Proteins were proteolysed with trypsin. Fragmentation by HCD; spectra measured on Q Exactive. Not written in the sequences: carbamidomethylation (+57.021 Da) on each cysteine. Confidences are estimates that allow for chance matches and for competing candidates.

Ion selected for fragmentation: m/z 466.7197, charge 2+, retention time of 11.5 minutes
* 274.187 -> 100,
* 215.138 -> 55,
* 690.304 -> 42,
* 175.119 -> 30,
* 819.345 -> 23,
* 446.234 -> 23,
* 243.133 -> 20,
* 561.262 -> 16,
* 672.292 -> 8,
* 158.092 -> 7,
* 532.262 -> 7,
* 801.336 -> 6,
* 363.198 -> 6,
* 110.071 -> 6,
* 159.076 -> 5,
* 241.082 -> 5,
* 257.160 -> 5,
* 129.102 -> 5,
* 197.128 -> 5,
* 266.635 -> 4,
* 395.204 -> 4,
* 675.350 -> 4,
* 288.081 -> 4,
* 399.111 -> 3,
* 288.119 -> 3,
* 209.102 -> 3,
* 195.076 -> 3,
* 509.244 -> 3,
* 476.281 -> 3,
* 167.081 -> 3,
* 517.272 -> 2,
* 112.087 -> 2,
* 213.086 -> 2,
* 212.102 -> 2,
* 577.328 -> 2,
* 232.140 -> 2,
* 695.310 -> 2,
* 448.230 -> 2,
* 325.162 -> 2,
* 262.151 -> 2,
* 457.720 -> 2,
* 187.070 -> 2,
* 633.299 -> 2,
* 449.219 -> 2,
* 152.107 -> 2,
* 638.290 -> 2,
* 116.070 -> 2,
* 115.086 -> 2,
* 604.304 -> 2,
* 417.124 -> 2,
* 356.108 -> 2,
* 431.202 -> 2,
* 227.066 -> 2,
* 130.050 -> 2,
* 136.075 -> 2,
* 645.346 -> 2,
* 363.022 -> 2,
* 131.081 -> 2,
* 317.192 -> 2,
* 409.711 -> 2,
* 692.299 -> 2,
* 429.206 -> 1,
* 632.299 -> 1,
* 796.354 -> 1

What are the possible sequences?
LEEDGDVR
Certainty: 99%
Other candidates: n/a

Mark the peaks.
112.087 imm. R-NH3; 158.092 y(1)-NH3; 175.119 y(1); 215.138 a(2); 243.133 b(2); 257.160 y(2)-NH3; 274.187 y(2); 288.081 int. DGD; 417.124 int. EDGD; 429.206 y(4)-NH3; 446.234 y(4); 561.262 y(5); 672.292 y(6)-H2O; 690.304 y(6); 801.336 y(7)-H2O; 819.345 y(7)

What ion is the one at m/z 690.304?
The peak at m/z 690.304 belongs to y(6), i.e. the last 6 residues (EDGDVR), charge 1+.

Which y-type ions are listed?
y1, y2, y4, y5, y6 and y7.